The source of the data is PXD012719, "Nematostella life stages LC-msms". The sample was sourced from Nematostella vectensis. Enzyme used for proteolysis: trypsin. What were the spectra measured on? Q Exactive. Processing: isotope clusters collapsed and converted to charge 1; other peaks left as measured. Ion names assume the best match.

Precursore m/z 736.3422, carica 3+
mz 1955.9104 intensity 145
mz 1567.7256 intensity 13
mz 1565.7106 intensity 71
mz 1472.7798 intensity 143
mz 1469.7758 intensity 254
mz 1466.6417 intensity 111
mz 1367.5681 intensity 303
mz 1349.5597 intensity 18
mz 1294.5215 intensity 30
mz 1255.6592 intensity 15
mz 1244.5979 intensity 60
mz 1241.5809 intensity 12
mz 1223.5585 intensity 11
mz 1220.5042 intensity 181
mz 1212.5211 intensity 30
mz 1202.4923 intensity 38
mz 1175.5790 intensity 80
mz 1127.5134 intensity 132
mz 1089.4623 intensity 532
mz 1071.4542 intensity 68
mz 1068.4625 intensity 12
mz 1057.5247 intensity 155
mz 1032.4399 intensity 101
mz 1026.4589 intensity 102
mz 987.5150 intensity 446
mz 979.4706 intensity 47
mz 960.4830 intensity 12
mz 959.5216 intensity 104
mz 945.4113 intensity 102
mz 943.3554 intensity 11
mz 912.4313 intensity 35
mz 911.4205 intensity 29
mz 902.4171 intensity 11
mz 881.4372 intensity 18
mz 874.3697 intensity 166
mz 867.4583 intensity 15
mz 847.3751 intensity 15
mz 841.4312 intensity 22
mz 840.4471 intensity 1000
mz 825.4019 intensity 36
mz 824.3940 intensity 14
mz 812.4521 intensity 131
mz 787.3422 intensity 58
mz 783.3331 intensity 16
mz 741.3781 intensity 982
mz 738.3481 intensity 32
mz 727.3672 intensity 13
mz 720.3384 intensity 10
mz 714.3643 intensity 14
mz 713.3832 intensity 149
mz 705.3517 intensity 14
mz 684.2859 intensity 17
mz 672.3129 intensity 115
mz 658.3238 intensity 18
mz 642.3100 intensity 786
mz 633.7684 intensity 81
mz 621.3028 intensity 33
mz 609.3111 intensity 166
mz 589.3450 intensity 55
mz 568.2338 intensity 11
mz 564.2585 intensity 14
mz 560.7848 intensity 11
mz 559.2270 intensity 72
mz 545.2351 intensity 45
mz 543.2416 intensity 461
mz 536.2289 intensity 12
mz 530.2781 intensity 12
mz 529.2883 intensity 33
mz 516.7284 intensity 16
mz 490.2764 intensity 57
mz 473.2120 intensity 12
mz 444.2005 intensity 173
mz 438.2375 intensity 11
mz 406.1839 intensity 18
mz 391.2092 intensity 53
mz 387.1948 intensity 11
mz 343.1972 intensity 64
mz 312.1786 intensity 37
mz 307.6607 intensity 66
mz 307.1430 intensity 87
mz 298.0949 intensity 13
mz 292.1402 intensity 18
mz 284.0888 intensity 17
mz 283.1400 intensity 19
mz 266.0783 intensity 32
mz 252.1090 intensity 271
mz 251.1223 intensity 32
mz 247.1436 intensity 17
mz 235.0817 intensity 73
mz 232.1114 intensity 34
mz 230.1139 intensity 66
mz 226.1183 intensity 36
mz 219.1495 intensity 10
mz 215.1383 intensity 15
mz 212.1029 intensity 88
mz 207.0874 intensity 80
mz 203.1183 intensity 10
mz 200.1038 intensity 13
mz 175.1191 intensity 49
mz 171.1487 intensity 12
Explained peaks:
* 307.1430 = y2
* 444.2005 = y3
* 559.2270 = y4
* 672.3129 = y5
* 787.3422 = y6
* 874.3697 = y7
* 945.4113 = y8
* 473.2120 = y8++
* 1032.4399 = y9
* 516.7284 = y9++
* 1089.4623 = y10
* 545.2351 = y10++
* 1220.5042 = y11
* 1367.5681 = y12
* 684.2859 = y12++
* 1466.6417 = y13
* 1565.7106 = y14
* 1955.9104 = y18
* 252.1090 = b2
* 406.1839 = b4
* 543.2416 = b5
* 642.3100 = b6
* 741.3781 = b7
* 840.4471 = b8
* 987.5150 = b9
* 1175.5790 = b11
* 1071.4542 = y10-H2O
* 536.2289 = y10-H2O++
* 1202.4923 = y11-H2O
* 1349.5597 = y12-H2O
* 235.0817 = b2-NH3
* 1244.5979 = b12-H2O
* 658.3238 = b13-H2O++
* 713.3832 = a7
* 812.4521 = a8
* 959.5216 = a9
* 212.1029 = internal NP
* 219.1495 = internal VF-CO
* 247.1436 = internal VF
* 292.1402 = internal PGH
* 298.0949 = internal HC(cam)
* 391.2092 = internal PGHV
* 490.2764 = internal PGHVV
* 589.3450 = internal PGHVVV
What it could be:
* HNPGHVVVFMGSASDIDHC(cam)K, 0.99
Formula: C94H143N29O29S2
Intensity explained: 77%
Cleavages seen: 16 of 19
Stretches of unproven order: H1-N2, P3-G4, C19-K20